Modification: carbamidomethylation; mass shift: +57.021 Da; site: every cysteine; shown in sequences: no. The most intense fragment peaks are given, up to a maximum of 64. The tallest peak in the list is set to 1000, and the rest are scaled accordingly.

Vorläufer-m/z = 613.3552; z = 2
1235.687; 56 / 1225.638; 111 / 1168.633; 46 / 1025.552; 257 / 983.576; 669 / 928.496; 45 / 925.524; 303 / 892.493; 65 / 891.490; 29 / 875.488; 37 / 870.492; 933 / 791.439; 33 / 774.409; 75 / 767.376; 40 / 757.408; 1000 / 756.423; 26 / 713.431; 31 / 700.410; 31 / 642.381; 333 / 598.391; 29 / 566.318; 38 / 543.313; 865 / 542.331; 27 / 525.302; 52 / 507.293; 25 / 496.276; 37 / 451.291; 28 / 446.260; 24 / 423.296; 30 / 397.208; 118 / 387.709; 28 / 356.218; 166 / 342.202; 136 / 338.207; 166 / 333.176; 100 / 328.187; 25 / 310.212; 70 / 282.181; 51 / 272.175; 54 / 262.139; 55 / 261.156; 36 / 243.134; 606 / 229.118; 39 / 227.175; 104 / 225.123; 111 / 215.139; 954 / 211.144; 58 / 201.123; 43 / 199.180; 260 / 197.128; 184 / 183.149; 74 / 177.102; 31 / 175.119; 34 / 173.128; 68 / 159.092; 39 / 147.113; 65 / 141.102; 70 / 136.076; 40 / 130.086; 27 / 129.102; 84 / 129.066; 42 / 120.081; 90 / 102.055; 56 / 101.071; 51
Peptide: EIIIDVPLAN(deam)K (prob. 0.98)
Mods: deamidation on N10 | Error: -0.6 ppm | Cleavages seen: 9 of 10 | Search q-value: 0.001 | Neutral mass: 1224.696 Da | Order not shown by the fragments: E1-I2
Annotation: 147.113 is y1, 262.139 is y2, 333.176 is y3, 446.260 is y4, 543.313 is y5, 642.381 is y6, 757.408 is y7, 870.492 is y8, 983.576 is y9, 243.134 is b2, 356.218 is b3, 129.102 is y1-H2O, 130.086 is y1-NH3, 225.123 is b2-H2O, 338.207 is b3-H2O, 451.291 is b4-H2O, 566.318 is b5-H2O, 102.055 is a1, 215.139 is a2, 183.149 is int PL-CO, 197.128 is int VP, 199.180 is int II-CO, 201.123 is int ID-CO, 211.144 is int PL, 227.175 is int II, 229.118 is int ID, 282.181 is int PLA, 310.212 is int VPL, 328.187 is int IDV, 342.202 is int IID, 397.208 is int PLAN(deam)

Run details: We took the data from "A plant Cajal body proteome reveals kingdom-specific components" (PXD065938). Derived from Nicotiana benthamiana. Digest: trypsin. Fragments with a clear isotope pattern were recalculated as singly charged ions.